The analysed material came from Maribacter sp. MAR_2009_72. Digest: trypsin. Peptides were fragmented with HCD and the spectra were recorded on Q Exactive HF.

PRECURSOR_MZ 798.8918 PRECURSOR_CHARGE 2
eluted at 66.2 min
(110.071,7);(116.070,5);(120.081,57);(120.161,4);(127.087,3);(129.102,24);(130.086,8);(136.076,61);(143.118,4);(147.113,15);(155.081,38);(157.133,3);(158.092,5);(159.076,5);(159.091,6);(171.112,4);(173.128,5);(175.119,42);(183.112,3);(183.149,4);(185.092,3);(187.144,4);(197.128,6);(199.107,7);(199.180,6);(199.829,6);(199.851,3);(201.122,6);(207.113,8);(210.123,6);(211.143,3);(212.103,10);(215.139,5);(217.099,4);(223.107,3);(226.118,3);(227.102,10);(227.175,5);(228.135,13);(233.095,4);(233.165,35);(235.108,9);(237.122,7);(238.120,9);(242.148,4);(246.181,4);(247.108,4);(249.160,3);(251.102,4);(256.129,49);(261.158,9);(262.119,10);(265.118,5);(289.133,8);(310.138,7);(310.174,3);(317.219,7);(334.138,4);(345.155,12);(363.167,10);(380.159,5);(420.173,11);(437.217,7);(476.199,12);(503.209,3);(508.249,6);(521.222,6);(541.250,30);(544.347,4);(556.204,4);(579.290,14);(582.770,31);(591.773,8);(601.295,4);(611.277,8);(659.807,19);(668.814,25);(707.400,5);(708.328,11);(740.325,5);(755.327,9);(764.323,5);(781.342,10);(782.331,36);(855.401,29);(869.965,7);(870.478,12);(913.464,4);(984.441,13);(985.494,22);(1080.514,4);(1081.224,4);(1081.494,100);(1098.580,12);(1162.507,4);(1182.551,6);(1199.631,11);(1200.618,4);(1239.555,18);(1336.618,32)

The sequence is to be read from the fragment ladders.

Precursor (2+) at m/z 798.8918: neutral mass 1595.769 Da.

Beginning at water plus a proton (19.018), read the y ions from the C-terminus:
y1 175.119: +156.101 = R
y3 437.217: +262.098 = tentatively D + F, or M + M, order unknown
y4 508.249: +71.032 = A
y5 579.290: +71.041 = A
y6 708.328: +129.038 = a mass that would fit E
y7 855.401: +147.073 = F
y8 984.441: +129.040 = E
y9 1081.494: +97.053 = P
y10 1182.551: +101.057 = T
y11 1239.555: +57.004 = G
y12 1336.618: +97.063 = P
The last y ion falls 260.16 short of MH+, which corresponds to tentatively F + L/I, order unknown

These singly charged ions give only part of the sequence: {260.16}PGTPEF{129.038}AA{262.098}R.

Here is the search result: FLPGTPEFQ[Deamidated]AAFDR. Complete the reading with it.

260.16: FL, 260.152 by calculation
129.038: Q[Deamidated], 129.043 by calculation
262.098: FD, 262.095 by calculation
The peptide's calculated mass is 1595.762 Da.

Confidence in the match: 0.99
Interpreted peaks:
120.081 → immonium F
127.087 → internal PG-CO
155.081 → internal PG
158.092 → y1-NH3
159.076 → internal GT
171.112 → internal TP-CO
175.119 → y1
183.149 → internal LP-CO
199.107 → internal TP
211.143 → internal LP
227.102 → internal PE
233.165 → a2
238.120 → internal PGT-H2O
256.129 → internal PGT
261.158 → b2
334.138 → internal AFD
437.217 → y3
508.249 → y4
541.250 → y9^2+
579.290 → y5
582.770 → y10-H2O^2+
591.773 → y10^2+
611.277 → y11-H2O^2+
659.807 → y12-H2O^2+
668.814 → y12^2+
708.328 → y6
855.401 → y7
984.441 → y8
1081.494 → y9
1182.551 → y10
1239.555 → y11
1336.618 → y12